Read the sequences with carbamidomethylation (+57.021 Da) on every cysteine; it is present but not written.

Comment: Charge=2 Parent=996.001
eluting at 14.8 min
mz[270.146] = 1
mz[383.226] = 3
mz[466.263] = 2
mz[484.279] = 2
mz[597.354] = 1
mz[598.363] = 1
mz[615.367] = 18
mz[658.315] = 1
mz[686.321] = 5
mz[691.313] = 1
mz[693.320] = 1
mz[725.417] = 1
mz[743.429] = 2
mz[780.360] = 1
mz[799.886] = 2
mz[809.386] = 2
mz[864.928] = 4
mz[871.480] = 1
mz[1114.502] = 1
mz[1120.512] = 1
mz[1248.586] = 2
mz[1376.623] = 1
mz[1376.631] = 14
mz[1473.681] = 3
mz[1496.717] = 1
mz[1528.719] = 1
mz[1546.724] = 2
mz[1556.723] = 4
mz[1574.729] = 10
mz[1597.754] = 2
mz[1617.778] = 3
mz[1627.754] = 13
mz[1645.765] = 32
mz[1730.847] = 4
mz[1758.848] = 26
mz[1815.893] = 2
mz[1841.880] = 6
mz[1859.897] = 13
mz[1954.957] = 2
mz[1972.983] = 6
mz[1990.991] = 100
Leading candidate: VYAGASHPHEAQQPTAITL
How sure: confident
Modifications: none; Theoretical neutral mass: 1989.9908 Da; Cleavages seen: 10 of 18; Source protein: Large ribosomal subunit protein uL13 (rplM, B2URH4); Protein positions: 124-142; Protein's organism: Akkermansia muciniphila; Precursor neutral mass: 1989.987 Da
What each peak is:
precursor	1990.991
b16	1645.765
b17	1758.848
y6	615.367
b13	1376.631
b16-H2O	1627.754
b18	1859.897
b15	1574.729
b18-H2O	1841.880
b7	686.321
y17 2+	864.928
b15-H2O	1556.723
a17	1730.847
internal PTAI	383.226
a16	1617.778
b14	1473.681
y7	743.429
a15	1546.724
b11	1120.512
y6-H2O	597.354
internal PHEAQQ	691.313
internal PTA	270.146
y8	871.480
y7-H2O	725.417

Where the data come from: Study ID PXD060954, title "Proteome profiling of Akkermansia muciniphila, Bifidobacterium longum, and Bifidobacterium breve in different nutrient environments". Taxon: Akkermansia muciniphila ATCC BAA-835. Digest: trypsin. Tandem mass spectra were obtained on timsTOF Pro.